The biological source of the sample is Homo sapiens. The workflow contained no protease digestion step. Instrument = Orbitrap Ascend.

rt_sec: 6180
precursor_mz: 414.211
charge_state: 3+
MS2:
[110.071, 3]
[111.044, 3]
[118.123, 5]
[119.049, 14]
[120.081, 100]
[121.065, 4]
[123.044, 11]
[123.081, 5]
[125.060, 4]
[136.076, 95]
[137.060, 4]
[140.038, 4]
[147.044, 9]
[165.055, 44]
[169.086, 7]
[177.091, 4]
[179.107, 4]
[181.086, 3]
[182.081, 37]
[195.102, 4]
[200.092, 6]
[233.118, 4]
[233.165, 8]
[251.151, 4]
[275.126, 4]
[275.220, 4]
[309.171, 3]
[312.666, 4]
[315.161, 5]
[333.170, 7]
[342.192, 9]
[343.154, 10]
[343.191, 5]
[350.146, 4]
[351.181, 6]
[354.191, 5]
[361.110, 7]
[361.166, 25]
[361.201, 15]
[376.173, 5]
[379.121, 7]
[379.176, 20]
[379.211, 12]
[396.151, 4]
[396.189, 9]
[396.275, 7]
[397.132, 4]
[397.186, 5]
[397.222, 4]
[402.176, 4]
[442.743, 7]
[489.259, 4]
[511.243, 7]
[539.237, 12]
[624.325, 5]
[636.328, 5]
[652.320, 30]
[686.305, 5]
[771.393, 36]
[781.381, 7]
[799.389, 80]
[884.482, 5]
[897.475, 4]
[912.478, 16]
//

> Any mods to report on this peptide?
No reportable modification.

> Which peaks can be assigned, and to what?
y1 = 182.081, b3 = 402.176, b4 = 539.237, b5 = 652.320, b6 = 799.389, b7 = 912.478, b6-H2O = 781.381, a4 = 511.243, a5 = 624.325, a6 = 771.393, a7 = 884.482, internal-HL = 251.151, internal-HH = 275.126, internal-THH = 376.173, internal-THHL = 489.259, imm. H = 110.071, imm. F = 120.081, imm. Y = 136.076

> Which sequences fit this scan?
{"YTHHLFIFY": 0.99}